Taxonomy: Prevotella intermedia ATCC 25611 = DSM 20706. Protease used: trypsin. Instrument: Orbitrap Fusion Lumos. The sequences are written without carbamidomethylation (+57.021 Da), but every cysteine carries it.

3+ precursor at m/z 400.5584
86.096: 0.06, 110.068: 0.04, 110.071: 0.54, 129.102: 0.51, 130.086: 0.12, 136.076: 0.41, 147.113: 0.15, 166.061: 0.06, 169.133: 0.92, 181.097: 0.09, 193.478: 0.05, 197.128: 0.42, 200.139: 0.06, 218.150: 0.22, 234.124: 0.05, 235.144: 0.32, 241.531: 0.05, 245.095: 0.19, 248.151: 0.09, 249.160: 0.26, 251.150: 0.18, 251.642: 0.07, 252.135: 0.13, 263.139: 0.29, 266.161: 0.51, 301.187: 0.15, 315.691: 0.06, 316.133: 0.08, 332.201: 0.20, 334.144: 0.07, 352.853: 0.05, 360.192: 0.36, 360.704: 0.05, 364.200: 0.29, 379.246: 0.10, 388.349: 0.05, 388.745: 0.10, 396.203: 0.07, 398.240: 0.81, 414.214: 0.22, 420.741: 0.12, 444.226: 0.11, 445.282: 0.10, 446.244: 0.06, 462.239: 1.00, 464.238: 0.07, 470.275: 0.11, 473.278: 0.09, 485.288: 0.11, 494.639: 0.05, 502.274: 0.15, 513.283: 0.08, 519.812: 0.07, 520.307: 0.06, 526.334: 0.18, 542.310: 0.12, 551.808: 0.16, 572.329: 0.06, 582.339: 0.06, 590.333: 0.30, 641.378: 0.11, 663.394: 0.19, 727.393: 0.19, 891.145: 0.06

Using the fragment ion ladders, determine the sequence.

The 3+ precursor at m/z 400.5584 corresponds to a neutral mass of 1198.653 Da.

Take water plus a proton (19.018) as the start and read the y series from the C-terminus:
y1 147.113: +128.095 = K
y2 218.150: +71.037 = A
y4 462.239: +244.089 = a gap (could be D + E, or M(+15.99) + P, in either order)
y5 590.333: +128.094 = K
y6 727.393: +137.060 = H
The gap from the last y ion to the whole peptide (MH+) is 472.27, which corresponds to an open gap

The b ladder begins at 1.007 (a proton) and is read from the N-terminus:
b2 197.128: +196.121 = a gap (could be P + V, in either order)
b3 360.192: +163.064 = Y
b4 473.278: +113.086 = L/I

These steps get as far as <196.121>YLHK<244.089>AK, leaving the gaps open. Mass does not tell L from I, so L stands for either.

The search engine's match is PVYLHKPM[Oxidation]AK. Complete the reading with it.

196.121 Da is PV, whose residues add up to 196.121.
244.089 Da is PM[Oxidation], whose residues add up to 244.088.
Total: 1198.653 Da calculated, 1198.653 Da from the precursor.

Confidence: fairly confident
Peak annotations: 86.096 (imm(L/I)), 110.071 (imm(H)), 129.102 (y1-H2O+), 130.086 (y1-NH3+), 136.076 (imm(Y)), 147.113 (y1+), 169.133 (a2+), 197.128 (b2+), 200.139 (y2-H2O+), 218.150 (y2+), 235.144 (int VY-CO), 245.095 (int PM[Oxidation]), 251.150 (int LH), 263.139 (int VY), 266.161 (int HK), 301.187 (y3-CH4SO+), 316.133 (int PM[Oxidation]A), 332.201 (a3+), 360.192 (b3+), 364.200 (y6++), 379.246 (int LHK), 388.745 (y7-CH4SO++), 398.240 (y4-CH4SO+), 414.214 (int YLH), 420.741 (y7++), 444.226 (y4-H2O+), 445.282 (a4+), 462.239 (y4+), 470.275 (y8-CH4SO++), 473.278 (b4+), 502.274 (y8++), 513.283 (int VYLH), 519.812 (y9-CH4SO++), 526.334 (y5-CH4SO+), 542.310 (int YLHK), 551.808 (y9++), 590.333 (y5+), 663.394 (y6-CH4SO+), 727.393 (y6+)